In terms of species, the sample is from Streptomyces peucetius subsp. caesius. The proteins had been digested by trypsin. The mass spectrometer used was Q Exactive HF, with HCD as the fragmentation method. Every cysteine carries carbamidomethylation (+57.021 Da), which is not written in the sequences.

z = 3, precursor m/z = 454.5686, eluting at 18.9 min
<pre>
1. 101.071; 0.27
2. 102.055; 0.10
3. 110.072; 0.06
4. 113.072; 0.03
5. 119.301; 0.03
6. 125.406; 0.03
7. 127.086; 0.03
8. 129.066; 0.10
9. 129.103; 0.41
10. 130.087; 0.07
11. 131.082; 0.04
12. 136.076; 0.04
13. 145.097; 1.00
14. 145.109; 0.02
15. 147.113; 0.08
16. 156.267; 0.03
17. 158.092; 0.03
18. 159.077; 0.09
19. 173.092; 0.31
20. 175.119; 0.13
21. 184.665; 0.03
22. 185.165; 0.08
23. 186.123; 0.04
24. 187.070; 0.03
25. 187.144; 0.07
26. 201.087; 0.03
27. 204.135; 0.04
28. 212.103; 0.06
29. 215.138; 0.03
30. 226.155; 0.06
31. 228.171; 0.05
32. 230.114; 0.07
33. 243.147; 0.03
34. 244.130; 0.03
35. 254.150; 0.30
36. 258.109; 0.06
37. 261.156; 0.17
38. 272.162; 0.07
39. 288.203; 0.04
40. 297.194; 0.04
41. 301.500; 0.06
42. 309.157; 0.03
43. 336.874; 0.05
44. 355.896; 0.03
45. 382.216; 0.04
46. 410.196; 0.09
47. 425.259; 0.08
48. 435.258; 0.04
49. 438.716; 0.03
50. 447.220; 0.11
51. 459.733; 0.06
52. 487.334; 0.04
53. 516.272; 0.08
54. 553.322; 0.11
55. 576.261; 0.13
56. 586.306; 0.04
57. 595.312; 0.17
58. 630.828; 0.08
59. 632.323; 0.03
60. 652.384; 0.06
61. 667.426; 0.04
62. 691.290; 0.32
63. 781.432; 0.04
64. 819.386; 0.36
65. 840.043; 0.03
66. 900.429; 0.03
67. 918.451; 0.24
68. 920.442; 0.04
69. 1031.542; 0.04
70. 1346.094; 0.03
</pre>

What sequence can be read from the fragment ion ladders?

The precursor is at m/z 454.5686, its charge is 3+, and its neutral mass is 1360.684 Da.

From the C-terminus, the y series, with water plus one proton (19.018) as its origin:
y1 147.113: +128.095 = K
y2 204.135: +57.022 = G
y3 261.156: +57.021 = G
y? 447.220: +186.064 = a gap, perhaps W, or A + D, or E + G
y? 576.261: +129.041 = E
y? 691.290: +115.029 = D
y? 819.386: +128.096 = K
y? 918.451: +99.065 = V
y? 1031.542: +113.091 = L/I
Spacing between the final y ion and MH+: 330.15 = an unread stretch

Here is the b series, read from the N-terminus and starting from a proton (1.007):
b2 173.092: +172.085 = a gap, perhaps A + T
b3 230.114: +57.022 = G

Given the precursor mass, the b ion at 230.114 and the y ion at 1031.542 break bonds that are 101.04 apart: T

From these steps alone: [gap 172.085]GTLVKDE[gap 186.064]GGK. Read L as L or I.

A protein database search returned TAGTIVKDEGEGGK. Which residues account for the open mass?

TA accounts for the 172.085 gap (calc. 172.085).
GE accounts for the 186.064 gap (calc. 186.064).
Its calculated mass is 1360.683 Da, and the precursor gives 1360.684.

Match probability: 99%
Marked peaks:
mz,ion
145.097,a2
129.103,y1-H2O
819.386,y8
691.290,y7
173.092,b2
254.150,int(GTI-H2O)
101.071,int(AG-CO)
918.451,y9
261.156,y3
595.312,y12^2
576.261,y6
447.220,y5
129.066,int(AG)
102.055,imm(E)
159.077,int(GT)
410.196,y8^2
147.113,y1
630.828,y13^2
516.272,y10^2
230.114,b3
272.162,int(GTI)
130.087,y1-NH3
187.144,int(TI-CO)
459.733,y9^2
212.103,b3-H2O
228.171,int(VK)
586.306,y12-H2O^2
204.135,y2
186.123,y2-H2O
131.082,y3^2
1031.542,y10
215.138,int(TI)
244.130,y3-NH3
187.070,int(EG)
243.147,y3-H2O